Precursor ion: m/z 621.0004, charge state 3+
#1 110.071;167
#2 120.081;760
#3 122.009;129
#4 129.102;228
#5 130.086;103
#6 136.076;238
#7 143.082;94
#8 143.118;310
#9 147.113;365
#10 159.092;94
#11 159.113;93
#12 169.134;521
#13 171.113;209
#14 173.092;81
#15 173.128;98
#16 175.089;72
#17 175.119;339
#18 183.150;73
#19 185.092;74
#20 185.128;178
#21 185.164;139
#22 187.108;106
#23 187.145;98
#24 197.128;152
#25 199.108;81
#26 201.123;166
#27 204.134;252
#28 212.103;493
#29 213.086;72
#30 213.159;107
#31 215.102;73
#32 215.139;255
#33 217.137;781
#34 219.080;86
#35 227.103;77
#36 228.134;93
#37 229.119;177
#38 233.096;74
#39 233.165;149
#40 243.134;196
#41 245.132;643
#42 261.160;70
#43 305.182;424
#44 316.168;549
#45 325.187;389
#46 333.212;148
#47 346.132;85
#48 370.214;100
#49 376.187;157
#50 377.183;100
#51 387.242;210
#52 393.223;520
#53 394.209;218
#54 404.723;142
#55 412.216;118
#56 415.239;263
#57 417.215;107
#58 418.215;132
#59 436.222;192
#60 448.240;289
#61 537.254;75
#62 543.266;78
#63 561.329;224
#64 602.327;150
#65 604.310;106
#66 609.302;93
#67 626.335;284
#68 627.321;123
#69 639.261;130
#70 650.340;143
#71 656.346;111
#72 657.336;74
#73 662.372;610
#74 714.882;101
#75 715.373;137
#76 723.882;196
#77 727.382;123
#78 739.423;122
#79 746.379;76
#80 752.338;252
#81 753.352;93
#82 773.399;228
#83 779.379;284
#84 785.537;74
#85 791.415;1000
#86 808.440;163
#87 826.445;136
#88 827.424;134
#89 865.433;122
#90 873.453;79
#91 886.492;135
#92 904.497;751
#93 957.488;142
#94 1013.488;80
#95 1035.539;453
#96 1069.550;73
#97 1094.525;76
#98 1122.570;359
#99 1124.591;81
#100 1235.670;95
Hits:
- LMAVPNLSMLETIDSVK	confident
Modifications: none | Elemental formula: C81H141N19O26S2 | Calculated monoisotopic mass: 1859.9737 Da | Share of listed intensity explained: 59% | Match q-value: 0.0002 | Neutral mass: 1859.979 Da | Stretches of unproven order: L1-M2, P5-N6, S15-V16
Identified fragments:
147.113  y1+
333.212  y3+
448.240  y4+
561.329  y5+
662.372  y6+
791.415  y7+
904.497  y8+
1035.539  y9+
1122.570  y10+
1235.670  y11+
723.882  y13++
245.132  b2+
316.168  b3+
415.239  b4+
626.335  b6+
739.423  b7+
826.445  b8+
957.488  b9+
129.102  y1-H2O+
130.086  y1-NH3+
886.492  y8-H2O+
714.882  y13-H2O++
715.373  y13-NH3++
609.302  b6-NH3+
808.440  b8-H2O+
217.137  a2+
387.242  a4+
143.118  internal AV-CO
159.113  internal SV-CO
169.134  internal VP-CO
171.113  internal AV
173.128  internal LS-CO
187.108  internal SV
187.145  internal TI-CO
197.128  internal VP
201.123  internal LS
212.103  internal PN
215.139  internal TI
219.080  internal SM
228.134  internal NL
229.119  internal ID
243.134  internal LE
325.187  internal PNL
656.346  internal PNLSML

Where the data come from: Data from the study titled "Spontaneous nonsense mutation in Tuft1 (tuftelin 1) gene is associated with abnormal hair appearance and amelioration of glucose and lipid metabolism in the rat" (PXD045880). Source organism: Rattus norvegicus. Recorded for this sample: strain: BXH6 recombinant inbred; material: liver; genotype: Tuft1 nonsense mutant. The proteins underwent trypsin digestion. Note that the data were acquired on Orbitrap Exploris 480 with HCD fragmentation.